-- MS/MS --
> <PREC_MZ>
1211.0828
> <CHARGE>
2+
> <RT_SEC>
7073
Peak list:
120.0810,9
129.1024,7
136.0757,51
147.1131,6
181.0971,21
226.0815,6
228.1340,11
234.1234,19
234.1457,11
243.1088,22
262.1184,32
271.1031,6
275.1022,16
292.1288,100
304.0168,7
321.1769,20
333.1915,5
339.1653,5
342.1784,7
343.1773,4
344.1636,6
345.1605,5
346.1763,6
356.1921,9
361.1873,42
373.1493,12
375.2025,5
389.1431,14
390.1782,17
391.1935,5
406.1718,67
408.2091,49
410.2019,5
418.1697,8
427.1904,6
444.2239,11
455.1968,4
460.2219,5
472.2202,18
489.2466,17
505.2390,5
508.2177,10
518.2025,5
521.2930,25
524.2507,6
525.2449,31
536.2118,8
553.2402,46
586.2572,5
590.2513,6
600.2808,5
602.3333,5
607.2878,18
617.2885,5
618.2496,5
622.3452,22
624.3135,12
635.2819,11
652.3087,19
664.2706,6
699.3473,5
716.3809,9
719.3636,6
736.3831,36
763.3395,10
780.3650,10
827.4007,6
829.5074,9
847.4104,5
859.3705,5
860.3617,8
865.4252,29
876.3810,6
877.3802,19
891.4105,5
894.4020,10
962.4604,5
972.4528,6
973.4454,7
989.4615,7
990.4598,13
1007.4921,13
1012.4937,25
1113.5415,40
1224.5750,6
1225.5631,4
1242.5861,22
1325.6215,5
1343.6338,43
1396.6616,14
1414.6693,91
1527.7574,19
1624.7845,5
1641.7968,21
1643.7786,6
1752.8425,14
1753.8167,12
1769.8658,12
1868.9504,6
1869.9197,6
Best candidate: YQNFVQNIATETFENTLSSSK (very high, 99%)
Chemical formula: C106H161N27O38
Monoisotopic mass: 2420.1496 Da
Bond coverage: 19 of 20
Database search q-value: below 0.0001
Precursor neutral mass: 2420.151 Da
Stretches of unproven order: Y1-Q2
Peak labels: 120.0810 F immonium; 129.1024 y1-18; 136.0757 Y immonium; 147.1131 y1; 228.1340 int. VQ; 234.1234 int. NF-28; 234.1457 y2; 243.1088 int. QN; 262.1184 int. NF; 275.1022 b2-17; 292.1288 b2; 321.1769 y3; 342.1784 int. VQN; 356.1921 int. QNI; 361.1873 int. NFV; 375.2025 int. FVQ; 389.1431 b3-17; 390.1782 int. QNF; 406.1718 b3; 408.2091 y4; 489.2466 int. QNFV; 521.2930 y5; 525.2449 a4; 536.2118 b4-17; 553.2402 b4; 622.3452 y6; 624.3135 a5; 635.2819 b5-17; 652.3087 b5; 719.3636 y7-17; 736.3831 y7; 763.3395 b6-17; 780.3650 b6; 847.4104 y8-18; 865.4252 y8; 877.3802 b7-17; 894.4020 b7; 990.4598 b8-17; 1007.4921 b8; 1012.4937 y9; 1113.5415 y10; 1224.5750 y11-18; 1225.5631 y11-17; 1242.5861 y11; 1325.6215 y12-18; 1343.6338 y12; 1396.6616 y13-18; 1414.6693 y13; 1527.7574 y14; 1641.7968 y15; 1752.8425 y16-17; 1769.8658 y16

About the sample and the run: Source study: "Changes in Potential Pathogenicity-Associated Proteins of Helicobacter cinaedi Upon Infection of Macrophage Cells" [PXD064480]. Species sampled: Helicobacter cinaedi CCUG 18818 = ATCC BAA-847. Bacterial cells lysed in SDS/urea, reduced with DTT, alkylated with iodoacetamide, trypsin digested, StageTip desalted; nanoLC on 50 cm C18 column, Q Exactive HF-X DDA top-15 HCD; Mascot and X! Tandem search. Conditions of this sample: strain: ATCC BAA-847. Proteins were proteolysed with trypsin.